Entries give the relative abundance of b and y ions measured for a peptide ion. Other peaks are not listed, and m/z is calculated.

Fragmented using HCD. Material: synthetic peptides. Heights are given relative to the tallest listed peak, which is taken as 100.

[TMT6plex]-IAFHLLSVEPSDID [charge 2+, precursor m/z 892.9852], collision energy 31
#1 343.254:7 b1
#2 414.291:6 b2
#3 506.313:42 b7^2
#4 546.241:100 y5
#5 561.360:23 b3
#6 620.369:98 b9^2
#7 668.895:10 b10^2
#8 675.283:9 y6
#9 698.419:39 b4
#10 769.924:77 b12^2
#11 811.503:47 b5
#12 826.466:23 b13^2
#13 924.587:50 b6
#14 1011.619:18 b7
#15 1110.687:13 b8
#16 1239.730:78 b9

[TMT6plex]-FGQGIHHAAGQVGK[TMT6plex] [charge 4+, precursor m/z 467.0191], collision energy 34
#1 217.152:2 y2^2
#2 266.686:1 y3^2
#3 336.186:1 b7^3
#4 359.865:3 b8^3
#5 376.276:16 y1
#6 383.544:2 b9^3
#7 402.551:3 b10^3
#8 433.297:100 y2
#9 435.245:9 b6^2
#10 445.237:3 b11^3
#11 503.775:33 b7^2
#12 532.366:18 y3
#13 539.293:29 b8^2
#14 562.319:2 b3
#15 574.812:17 b9^2
#16 603.323:21 b10^2
#17 619.340:7 b4
#18 667.352:19 b11^2
#19 732.424:8 b5
#20 869.483:13 b6

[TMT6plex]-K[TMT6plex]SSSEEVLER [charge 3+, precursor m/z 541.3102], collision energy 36
#1 175.119:73 y1
#2 294.218:9 b1^2
#3 304.162:3 y2
#4 337.734:7 b2^2
#5 381.250:9 b3^2
#6 417.246:4 y3
#7 424.766:6 b4^2
#8 489.287:21 b5^2
#9 516.314:13 y4
#10 553.808:100 b6^2
#11 603.343:68 b7^2
#12 645.357:8 y5
#13 659.885:28 b8^2
#14 724.406:25 b9^2
#15 774.399:2 y6
#16 861.431:3 y7
#17 948.463:3 y8
#18 1035.495:6 y9
#19 1106.609:2 b6
#20 1205.678:1 b7

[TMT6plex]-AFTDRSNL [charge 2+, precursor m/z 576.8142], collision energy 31
#1 132.102:4 y1
#2 246.145:9 y2
#3 301.207:29 b1
#4 410.729:52 b5^2
#5 448.276:25 b2
#6 454.245:19 b6^2
#7 489.278:77 y4
#8 511.267:46 b7^2
#9 549.323:27 b3
#10 604.305:9 y5
#11 664.350:100 b4
#12 705.353:11 y6
#13 852.421:56 y7
#14 907.484:6 b6

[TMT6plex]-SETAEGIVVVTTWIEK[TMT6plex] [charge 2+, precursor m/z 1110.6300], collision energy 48
#1 317.202:28 b1
#2 376.276:32 y1
#3 446.245:54 b2
#4 505.318:19 y2
#5 547.292:47 b3
#6 618.330:32 b4
#7 747.372:44 b5
#8 804.394:100 b6
#9 905.529:3 y5
#10 917.478:45 b7
#11 1016.546:19 b8
#12 1115.615:6 b9

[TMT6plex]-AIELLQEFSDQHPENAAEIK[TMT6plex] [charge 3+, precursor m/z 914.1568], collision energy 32
#1 301.207:12 b1
#2 376.276:35 y1
#3 414.291:12 b2
#4 489.360:18 y2
#5 543.334:12 b3
#6 550.811:12 y8^2
#7 618.402:12 y3
#8 656.418:18 b4
#9 689.440:18 y4
#10 760.477:12 y5
#11 769.502:24 b5
#12 820.928:24 b12^2
#13 857.934:6 y13^2
#14 874.520:12 y6
#15 897.561:18 b6
#16 1003.562:6 y7
#17 1026.603:18 b7
#18 1100.615:100 y8
#19 1173.672:6 b8
#20 1375.731:18 b10
#21 1503.789:18 b11